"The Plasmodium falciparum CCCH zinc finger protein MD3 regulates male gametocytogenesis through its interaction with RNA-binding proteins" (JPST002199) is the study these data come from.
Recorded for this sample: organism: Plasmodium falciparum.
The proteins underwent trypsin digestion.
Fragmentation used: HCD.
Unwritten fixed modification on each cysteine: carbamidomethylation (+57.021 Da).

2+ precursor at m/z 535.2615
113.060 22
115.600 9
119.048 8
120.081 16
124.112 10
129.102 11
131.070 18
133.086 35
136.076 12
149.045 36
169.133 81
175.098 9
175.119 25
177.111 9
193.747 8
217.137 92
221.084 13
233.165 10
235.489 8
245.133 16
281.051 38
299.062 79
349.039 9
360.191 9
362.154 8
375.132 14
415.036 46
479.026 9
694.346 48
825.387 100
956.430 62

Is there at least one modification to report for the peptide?
No, there is none to report.

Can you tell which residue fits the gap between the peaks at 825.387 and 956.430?
The interval measures 131.043 and matches methionine (M), residue mass 131.040.

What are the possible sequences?
IMMNEIYR
Certainty: 98%

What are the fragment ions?
m/z 825.387: y6
m/z 217.137: a2
m/z 956.430: y7
m/z 694.346: y5
m/z 175.119: y1
m/z 245.133: b2
m/z 375.132: internal-MNE
m/z 136.076: Imm-Y